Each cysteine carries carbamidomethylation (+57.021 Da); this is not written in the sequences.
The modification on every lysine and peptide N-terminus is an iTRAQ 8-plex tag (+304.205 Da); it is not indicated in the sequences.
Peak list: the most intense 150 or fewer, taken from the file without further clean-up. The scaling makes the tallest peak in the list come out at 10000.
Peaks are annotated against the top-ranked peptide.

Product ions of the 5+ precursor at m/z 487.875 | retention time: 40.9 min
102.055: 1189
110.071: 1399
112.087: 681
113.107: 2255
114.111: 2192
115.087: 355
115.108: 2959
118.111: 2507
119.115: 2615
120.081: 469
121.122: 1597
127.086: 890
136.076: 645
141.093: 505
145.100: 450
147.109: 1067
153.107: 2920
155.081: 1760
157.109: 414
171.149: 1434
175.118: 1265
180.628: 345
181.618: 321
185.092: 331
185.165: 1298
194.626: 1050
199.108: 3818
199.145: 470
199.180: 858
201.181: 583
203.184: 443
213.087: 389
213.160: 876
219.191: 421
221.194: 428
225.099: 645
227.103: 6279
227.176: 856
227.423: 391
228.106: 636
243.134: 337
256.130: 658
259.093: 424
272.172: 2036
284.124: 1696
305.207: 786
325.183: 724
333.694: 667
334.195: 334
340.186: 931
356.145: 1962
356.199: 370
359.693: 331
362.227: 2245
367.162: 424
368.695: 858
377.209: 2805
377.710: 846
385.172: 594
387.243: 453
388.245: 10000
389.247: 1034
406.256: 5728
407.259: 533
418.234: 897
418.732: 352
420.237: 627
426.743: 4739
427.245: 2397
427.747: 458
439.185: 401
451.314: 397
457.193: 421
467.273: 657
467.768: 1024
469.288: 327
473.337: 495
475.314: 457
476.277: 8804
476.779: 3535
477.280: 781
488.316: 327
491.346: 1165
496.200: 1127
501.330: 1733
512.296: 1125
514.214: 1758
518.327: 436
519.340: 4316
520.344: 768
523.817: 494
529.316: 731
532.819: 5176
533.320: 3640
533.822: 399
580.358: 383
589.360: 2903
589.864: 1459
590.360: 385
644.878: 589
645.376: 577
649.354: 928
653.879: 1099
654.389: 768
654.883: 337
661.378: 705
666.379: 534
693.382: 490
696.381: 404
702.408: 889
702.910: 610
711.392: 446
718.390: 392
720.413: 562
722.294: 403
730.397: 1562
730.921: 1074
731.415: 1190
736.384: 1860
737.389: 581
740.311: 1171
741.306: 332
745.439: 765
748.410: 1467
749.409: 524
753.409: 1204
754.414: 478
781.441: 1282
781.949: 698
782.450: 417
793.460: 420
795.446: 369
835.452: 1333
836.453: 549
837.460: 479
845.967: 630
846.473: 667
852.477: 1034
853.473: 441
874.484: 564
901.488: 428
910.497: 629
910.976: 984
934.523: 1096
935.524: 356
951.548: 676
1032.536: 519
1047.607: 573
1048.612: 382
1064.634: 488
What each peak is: 175.118: y1 +R; 272.172: y2 +P; 529.316: y4 +TR; 666.379: y5 +H; 333.694: y5²⁺; 753.409: y6 +S; 377.209: y6²⁺; 852.477: y7 +V; 426.743: y7²⁺; 951.548: y8 +V; 476.277: y8²⁺; 1064.634: y9 +I; 532.819: y9²⁺; 589.360: y10²⁺ +L; 653.879: y11²⁺ +E; 702.408: y12²⁺ +P; 730.921: y13²⁺ +G; 781.441: y14²⁺ +T; 845.967: y15²⁺ +E; 910.497: y16²⁺ +E; 406.256: b1 +T; 519.340: b2 +L; 745.439: b4 +PE; 874.484: b5 +E; 1032.536: b7 +TG; 157.109: y1-H2O; 512.296: y4-NH3; 649.354: y5-NH3; 325.183: y5-NH3²⁺; 736.384: y6-NH3; 368.695: y6-NH3²⁺; 835.452: y7-NH3; 418.234: y7-NH3²⁺; 934.523: y8-NH3; 467.273: y8-H2O²⁺; 467.768: y8-NH3²⁺; 1047.607: y9-NH3; 523.817: y9-H2O²⁺; 580.358: y10-H2O²⁺; 644.878: y11-H2O²⁺; 901.488: y16-H2O²⁺; 501.330: b2-H2O; 491.346: a2; 127.086: internal-GP-CO; 155.081: internal-GP; 171.149: internal-VV-CO; 185.165: internal-IV-CO; 199.108: internal-PE-CO; 199.145: internal-VV; 199.180: internal-LI-CO; 213.160: internal-IV; 225.099: internal-SH; 227.103: internal-PE; 227.176: internal-LI; 243.134: internal-EL; 256.130: internal-TGP; 259.093: internal-EE; 284.124: internal-GPE; 340.186: internal-LPE; 356.145: internal-PEE; 385.172: internal-ETGP; 457.193: internal-PEET; 514.214: internal-PEETG; 102.055: imm. E; 110.071: imm. H; 112.087: imm. R-NH3; 113.107: reporter; 114.111: reporter; 115.108: reporter; 118.111: reporter; 119.115: reporter; 121.122: reporter; 228.106: internal-PE iso1; 334.195: y5²⁺ iso1; 377.710: y6²⁺ iso1; 407.259: b1 iso1; 418.732: y7-NH3²⁺ iso1; 427.245: y7²⁺ iso1; 427.747: y7²⁺ iso2; 476.779: y8²⁺ iso1; 477.280: y8²⁺ iso2; 520.344: b2 iso1; 533.320: y9²⁺ iso1; 533.822: y9²⁺ iso2; 589.864: y10²⁺ iso1; 590.360: y10²⁺ iso2; 645.376: y11-H2O²⁺ iso1; 702.910: y12²⁺ iso1; 737.389: y6-NH3 iso1; 754.414: y6 iso1; 781.949: y14²⁺ iso1; 782.450: y14²⁺ iso2; 836.453: y7-NH3 iso1; 837.460: y7-NH3 iso2; 846.473: y15²⁺ iso1; 853.473: y7 iso1; 935.524: y8-NH3 iso1; 1048.612: y9-NH3 iso1
Ranking:
- TLPEETGPELIVVSHTRPR - 0.99
Mods: only the fixed ones | Calculated monoisotopic mass: 2434.3487 Da | Matched intensity: 75% | Backbone bonds with an ion: 17 of 18 | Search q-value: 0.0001 | Protein match: von Willebrand factor A domain-containing protein 1 (VWA1, A0A8C2RHV0) | Location: 302-320 | Organism: Capra hircus | Neutral mass: 2434.339 Da | Stretches of unproven order: T16-R17

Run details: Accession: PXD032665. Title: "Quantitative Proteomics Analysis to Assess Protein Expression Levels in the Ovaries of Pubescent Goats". Sample from Capra hircus. Sample details: strain: Anhui white goat; material: ovary; itraq mix: prepubertal and pubertal ovaries. The proteins were cleaved with trypsin. Data were collected on Q Exactive HF.